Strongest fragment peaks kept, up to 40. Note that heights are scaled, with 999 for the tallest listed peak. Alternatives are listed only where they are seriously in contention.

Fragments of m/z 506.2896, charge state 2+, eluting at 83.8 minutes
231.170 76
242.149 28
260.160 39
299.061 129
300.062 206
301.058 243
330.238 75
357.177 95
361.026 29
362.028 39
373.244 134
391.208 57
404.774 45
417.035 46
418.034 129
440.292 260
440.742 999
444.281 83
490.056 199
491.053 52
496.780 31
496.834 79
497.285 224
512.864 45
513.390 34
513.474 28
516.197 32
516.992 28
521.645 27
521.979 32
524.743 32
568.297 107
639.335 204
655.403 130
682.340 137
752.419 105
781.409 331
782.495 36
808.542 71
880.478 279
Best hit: NEIPVEVVL (very high)
Elemental formula: C46H78N10O15 | Bond coverage: 4 of 8 | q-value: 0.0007 | From protein: GMP synthase [glutamine-hydrolyzing] (GMPS, P49915) | Protein positions: 655-663 | Taxon: Homo sapiens | Measured neutral mass: 1010.565 Da | Residues whose order the peaks leave open: N1-I3, P4-E6
Identified fragments:
231.170 76 y2+
242.149 28 n/a
260.160 39 n/a
299.061 129 n/a
300.062 206 n/a
301.058 243 n/a
330.238 75 y3+
357.177 95 b3+
361.026 29 n/a
362.028 39 n/a
373.244 134 n/a
391.208 57 n/a
404.774 45 n/a
417.035 46 n/a
418.034 129 n/a
440.292 260 n/a
440.742 999 n/a
444.281 83 n/a
490.056 199 n/a
491.053 52 n/a
496.780 31 n/a
496.834 79 n/a
497.285 224 p-H2O++
512.864 45 n/a
513.390 34 n/a
513.474 28 n/a
516.197 32 n/a
516.992 28 n/a
521.645 27 n/a
521.979 32 n/a
524.743 32 n/a
568.297 107 n/a
639.335 204 n/a
655.403 130 y6+
682.340 137 b6+
752.419 105 n/a
781.409 331 b7+
782.495 36 n/a
808.542 71 n/a
880.478 279 b8+

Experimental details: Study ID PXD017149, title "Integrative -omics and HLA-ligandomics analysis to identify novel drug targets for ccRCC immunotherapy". The biological material was derived from Homo sapiens. The sample: material: kidney tumor tissue; clinical group: clear cell renal cell carcinoma. Proteolytic digestion was not part of the sample preparation. Acquisition details: instrument LTQ Orbitrap, fragmentation CID.